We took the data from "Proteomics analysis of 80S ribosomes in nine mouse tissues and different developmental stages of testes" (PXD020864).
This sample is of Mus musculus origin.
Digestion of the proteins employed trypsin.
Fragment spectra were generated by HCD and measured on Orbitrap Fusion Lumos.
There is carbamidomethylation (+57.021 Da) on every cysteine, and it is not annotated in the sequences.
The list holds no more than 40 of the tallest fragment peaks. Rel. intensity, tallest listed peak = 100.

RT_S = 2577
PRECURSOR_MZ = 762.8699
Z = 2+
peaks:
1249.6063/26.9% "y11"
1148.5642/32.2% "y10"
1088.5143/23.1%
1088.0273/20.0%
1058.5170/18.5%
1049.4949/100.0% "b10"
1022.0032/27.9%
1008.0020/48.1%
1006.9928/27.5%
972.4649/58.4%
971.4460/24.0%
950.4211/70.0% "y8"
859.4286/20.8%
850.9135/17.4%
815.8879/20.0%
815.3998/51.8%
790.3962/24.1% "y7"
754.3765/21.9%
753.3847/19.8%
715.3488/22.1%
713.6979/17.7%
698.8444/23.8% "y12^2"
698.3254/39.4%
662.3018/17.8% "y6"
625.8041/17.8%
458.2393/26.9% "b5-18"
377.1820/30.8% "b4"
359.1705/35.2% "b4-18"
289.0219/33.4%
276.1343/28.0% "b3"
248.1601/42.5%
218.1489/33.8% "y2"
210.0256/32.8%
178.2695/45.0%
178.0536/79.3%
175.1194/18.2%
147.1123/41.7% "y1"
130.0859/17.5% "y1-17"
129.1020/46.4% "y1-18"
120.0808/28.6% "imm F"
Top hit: GAFTVVCKDAEEAK (0.99)
Molecular formula: C65H105N17O23S
Precursor error: -2.5 ppm
Intensity explained: 44%
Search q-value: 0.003
Protein match: Aspartate aminotransferase, mitochondrial (Got2, P05202)
Protein positions: 289-302
Species: Mus musculus
Termini: one end was not made by the enzyme
Stretches of unproven order: G1-A2, D9-A10